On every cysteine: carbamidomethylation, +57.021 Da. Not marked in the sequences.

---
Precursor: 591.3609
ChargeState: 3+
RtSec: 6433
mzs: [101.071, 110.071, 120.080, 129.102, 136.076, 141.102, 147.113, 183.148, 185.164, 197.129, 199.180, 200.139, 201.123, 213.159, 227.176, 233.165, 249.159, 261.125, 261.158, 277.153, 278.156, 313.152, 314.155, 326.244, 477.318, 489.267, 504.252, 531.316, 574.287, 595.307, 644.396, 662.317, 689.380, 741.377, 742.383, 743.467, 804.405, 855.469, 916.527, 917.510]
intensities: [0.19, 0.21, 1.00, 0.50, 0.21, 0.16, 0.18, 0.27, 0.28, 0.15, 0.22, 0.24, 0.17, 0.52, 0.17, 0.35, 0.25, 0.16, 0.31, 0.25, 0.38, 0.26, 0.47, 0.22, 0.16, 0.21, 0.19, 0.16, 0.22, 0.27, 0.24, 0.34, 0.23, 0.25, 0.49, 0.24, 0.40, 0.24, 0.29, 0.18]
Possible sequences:
- HLILLPGDGIVLVTSPK (0.90)
PTMs: none
Calculated monoisotopic mass: 1771.0608 Da
Bond coverage: 6 of 16
Precursor neutral mass: 1771.061 Da
Assignments: 147.113: y1 +K; 531.316: y5; 644.396: y6 +L; 743.467: y7 +V; 477.318: b4; 916.527: b9; 129.102: y1-H2O; 110.071: H immonium

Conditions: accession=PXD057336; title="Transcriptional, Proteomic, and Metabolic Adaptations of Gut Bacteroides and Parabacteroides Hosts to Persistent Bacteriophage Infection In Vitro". The peptides come from proteins digested with trypsin. Fragmentation was carried out by HCD, with Orbitrap Exploris 480 as the instrument.